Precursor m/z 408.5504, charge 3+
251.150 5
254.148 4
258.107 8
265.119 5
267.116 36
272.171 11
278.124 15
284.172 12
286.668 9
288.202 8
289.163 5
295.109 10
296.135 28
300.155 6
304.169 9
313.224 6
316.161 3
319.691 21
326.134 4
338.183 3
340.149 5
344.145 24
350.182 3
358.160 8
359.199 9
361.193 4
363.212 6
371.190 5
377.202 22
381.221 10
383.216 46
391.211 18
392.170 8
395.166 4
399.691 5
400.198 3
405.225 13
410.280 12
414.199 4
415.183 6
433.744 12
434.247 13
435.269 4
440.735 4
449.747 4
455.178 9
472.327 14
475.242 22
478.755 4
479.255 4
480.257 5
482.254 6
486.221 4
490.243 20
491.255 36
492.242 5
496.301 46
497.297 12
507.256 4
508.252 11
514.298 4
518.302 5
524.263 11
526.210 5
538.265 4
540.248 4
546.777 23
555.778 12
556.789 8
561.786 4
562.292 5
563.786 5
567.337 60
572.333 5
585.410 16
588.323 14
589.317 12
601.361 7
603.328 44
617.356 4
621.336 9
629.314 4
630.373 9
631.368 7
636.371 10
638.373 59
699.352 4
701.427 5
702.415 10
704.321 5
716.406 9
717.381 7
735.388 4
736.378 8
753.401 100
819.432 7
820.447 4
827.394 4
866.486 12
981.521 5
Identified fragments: 753.401 [y7], 567.337 [y5], 638.373 [y6], 496.301 [y4], 383.216 [y3], 491.255 [y9++], 344.145 [int(DLD)], 546.777 [y10-H2O++], 377.202 [y7++], 319.691 [y6++], 284.172 [y5++], 866.486 [y8], 555.778 [y10++], 433.744 [y8++], 358.160 [b3], 736.378 [y7-NH3], 258.107 [int(DAA)], 300.155 [int(LDA)], 482.254 [y9-H2O++], 415.183 [int(DLDA)], 251.150 [int(LH)], 371.190 [int(LDAA)], 340.149 [b3-H2O], 981.521 [y9], 735.388 [y7-H2O]
Best hit: LEDLDAALHAR
Reliability: very strong
Modified residues: none | Molecular formula: C52H86N16O18 | Matched intensity: 46% | Bonds covered: 8 of 10 | Protein match: 3-dehydroquinate dehydratase (MXAN_1400, Q1DCG6) | Precursor neutral mass: 1222.629 Da | Order not shown by the fragments: H9-R11

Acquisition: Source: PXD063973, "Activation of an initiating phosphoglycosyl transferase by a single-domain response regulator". Sample from Myxococcus xanthus DK 1622. Recorded for this sample: strain: DK1622 background; material: cells. Digestion enzyme: trypsin. The fragmentation method was HCD, and the measurements were made on Orbitrap Exploris 480.